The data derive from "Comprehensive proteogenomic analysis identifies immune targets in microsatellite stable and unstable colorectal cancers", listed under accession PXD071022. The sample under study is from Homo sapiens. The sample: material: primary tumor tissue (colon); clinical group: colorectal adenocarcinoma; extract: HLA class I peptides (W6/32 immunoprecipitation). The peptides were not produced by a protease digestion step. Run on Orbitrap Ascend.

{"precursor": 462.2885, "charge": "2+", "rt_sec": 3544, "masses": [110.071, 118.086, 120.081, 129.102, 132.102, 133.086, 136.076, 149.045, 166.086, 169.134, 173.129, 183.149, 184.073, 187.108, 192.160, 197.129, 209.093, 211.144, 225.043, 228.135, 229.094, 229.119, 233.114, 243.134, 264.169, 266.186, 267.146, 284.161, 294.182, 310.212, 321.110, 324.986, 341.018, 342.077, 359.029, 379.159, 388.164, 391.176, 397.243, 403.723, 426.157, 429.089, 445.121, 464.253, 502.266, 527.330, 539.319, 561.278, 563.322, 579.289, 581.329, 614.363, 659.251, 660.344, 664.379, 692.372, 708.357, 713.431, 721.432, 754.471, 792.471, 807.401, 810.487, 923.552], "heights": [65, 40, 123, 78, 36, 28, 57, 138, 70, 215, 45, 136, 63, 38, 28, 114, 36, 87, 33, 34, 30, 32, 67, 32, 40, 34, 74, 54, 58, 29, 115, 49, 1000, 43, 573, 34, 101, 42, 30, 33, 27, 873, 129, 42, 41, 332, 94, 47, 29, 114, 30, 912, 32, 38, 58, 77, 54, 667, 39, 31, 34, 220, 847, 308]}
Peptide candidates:
* LPVSPARAL - near certain
Formula: C42H74N12O11 | Calculated monoisotopic mass: 922.5600 Da | Precursor error: +2.6 ppm | Backbone bonds with an ion: 6 of 8 | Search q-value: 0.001
What each peak is:
| m/z | ion |
|---|---|
| 132.102 | y1 |
| 527.330 | y5 |
| 264.169 | y5²⁺ |
| 614.363 | y6 |
| 713.431 | y7 |
| 810.487 | y8 |
| 211.144 | b2 |
| 310.212 | b3 |
| 397.243 | b4 |
| 721.432 | b7 |
| 792.471 | b8 |
| 183.149 | a2 |
| 284.161 | internal PVS |